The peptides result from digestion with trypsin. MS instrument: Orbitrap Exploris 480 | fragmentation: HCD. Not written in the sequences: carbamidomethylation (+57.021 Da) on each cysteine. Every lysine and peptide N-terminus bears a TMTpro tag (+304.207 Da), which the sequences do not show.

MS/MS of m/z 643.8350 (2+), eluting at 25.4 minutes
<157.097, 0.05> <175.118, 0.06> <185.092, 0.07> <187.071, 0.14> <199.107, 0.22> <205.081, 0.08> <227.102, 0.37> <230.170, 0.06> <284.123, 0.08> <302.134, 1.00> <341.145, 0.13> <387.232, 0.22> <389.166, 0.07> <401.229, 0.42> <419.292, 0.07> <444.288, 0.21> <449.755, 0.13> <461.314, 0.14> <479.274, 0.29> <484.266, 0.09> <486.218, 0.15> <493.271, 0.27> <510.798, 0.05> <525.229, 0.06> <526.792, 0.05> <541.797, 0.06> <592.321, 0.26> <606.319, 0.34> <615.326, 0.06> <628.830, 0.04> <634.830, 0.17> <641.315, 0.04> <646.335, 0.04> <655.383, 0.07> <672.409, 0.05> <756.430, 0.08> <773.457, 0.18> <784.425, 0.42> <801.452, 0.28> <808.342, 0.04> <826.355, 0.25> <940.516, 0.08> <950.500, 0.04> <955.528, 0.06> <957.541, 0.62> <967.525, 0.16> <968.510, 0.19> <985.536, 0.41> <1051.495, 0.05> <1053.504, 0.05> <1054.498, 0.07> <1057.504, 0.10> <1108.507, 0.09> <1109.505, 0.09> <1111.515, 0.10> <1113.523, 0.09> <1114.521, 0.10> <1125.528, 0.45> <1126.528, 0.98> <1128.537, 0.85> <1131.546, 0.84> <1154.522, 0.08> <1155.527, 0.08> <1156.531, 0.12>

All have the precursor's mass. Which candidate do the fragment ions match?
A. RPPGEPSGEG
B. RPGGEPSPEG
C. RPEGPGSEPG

Candidate B: RPGGEPSPEG. b and y ions matched in the spectrum: 5 for A, 14 for B and 8 for C.

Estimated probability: 0.99
Ions assigned: 302.134 y3 | 957.541 a7 | 784.425 b5-NH3 | 401.229 b5 2+ | 985.536 b7 | 606.319 b9 2+ | 801.452 b5 | 493.271 b7 2+ | 826.355 y9 | 968.510 b7-NH3 | 773.457 a5 | 634.830 prec-H2O 2+ | 967.525 b7-H2O | 486.218 y5 | 461.314 b1 | 187.071 y2-H2O | 449.755 b6 2+ | 341.145 int PGGE | 484.266 b7-H2O 2+ | 284.123 y3-H2O | 205.081 y2 | 655.383 b4-NH3 | 389.166 y4 | 525.229 int PGGEPS | 541.797 b8 2+ | 672.409 b4 | 808.342 y9-H2O